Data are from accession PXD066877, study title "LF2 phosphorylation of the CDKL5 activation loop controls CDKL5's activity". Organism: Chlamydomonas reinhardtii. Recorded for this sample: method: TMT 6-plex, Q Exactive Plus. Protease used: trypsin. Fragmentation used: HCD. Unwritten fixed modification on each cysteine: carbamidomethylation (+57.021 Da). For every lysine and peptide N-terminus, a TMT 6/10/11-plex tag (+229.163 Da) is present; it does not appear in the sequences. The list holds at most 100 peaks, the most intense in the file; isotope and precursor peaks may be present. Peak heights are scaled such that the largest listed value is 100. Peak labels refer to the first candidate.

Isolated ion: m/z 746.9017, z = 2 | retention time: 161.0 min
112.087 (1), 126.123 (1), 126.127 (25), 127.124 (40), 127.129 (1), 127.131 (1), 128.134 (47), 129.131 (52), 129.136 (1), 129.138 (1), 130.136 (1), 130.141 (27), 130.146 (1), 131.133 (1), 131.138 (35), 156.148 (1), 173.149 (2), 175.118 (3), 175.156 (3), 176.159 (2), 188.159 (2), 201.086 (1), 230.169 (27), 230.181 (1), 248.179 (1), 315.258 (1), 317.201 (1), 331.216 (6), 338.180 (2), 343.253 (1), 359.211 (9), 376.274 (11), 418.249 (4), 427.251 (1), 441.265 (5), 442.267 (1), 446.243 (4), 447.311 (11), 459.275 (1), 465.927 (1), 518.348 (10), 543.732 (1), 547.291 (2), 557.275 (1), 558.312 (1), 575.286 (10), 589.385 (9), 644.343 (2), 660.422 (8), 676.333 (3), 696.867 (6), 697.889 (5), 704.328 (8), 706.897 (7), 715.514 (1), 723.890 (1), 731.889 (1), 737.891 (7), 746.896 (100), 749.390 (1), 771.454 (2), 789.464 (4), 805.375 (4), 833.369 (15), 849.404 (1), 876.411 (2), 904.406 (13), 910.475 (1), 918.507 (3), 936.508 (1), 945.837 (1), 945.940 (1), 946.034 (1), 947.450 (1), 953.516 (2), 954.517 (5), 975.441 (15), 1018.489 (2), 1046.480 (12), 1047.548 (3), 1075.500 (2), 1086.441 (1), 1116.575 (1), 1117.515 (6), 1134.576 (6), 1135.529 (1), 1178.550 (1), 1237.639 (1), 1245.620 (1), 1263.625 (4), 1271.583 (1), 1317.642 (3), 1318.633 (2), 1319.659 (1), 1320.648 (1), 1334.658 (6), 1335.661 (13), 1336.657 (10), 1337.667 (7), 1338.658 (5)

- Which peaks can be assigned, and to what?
  reporter ion (126.123) | reporter ion (126.127) | reporter ion (127.124) | reporter ion (127.129) | reporter ion (127.131) | reporter ion (128.134) | reporter ion (129.131) | reporter ion (129.136) | reporter ion (129.138) | reporter ion (130.136) | reporter ion (130.141) | reporter ion (130.146) | reporter ion (131.133) | reporter ion (131.138) | internal-EA (201.086) | whole tag (230.169) | a1 (331.216) | b1 (359.211) | y1 (376.274) | a2 (418.249) | b2 (446.243) | y2 (447.311) | y3 (518.348) | a3 (547.291) | b3-H2O (557.275) | b3 (575.286) | y4 (589.385) | y5 (660.422) | a4 (676.333) | b4 (704.328) | prec-H2O++ (737.891) | prec++ (746.896) | y6-H2O (771.454) | y6 (789.464) | a5 (805.375) | b5 (833.369) | a6 (876.411) | b6 (904.406) | y7 (918.507) | a7 (947.450) | b7 (975.441) | a8 (1018.489) | b8 (1046.480) | y8 (1047.548) | y9-H2O (1116.575) | b9 (1117.515) | y9 (1134.576)

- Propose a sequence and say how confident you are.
  ESEEEAAAAK
Confidence: high, 99%

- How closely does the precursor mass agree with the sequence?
  Error +4.4 ppm vs. calculated m/z 746.8984.

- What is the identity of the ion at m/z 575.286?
  m/z 575.286 is identified as b3, representing the first 3 residues (ESE), charge 1+.

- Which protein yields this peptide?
  Uncharacterized protein (CHLRE_11g482001v5, A0A2K3D8S7), residues 124 to 133.

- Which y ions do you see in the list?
  y1, y2, y3, y4, y5, y6, y7, y8 and y9.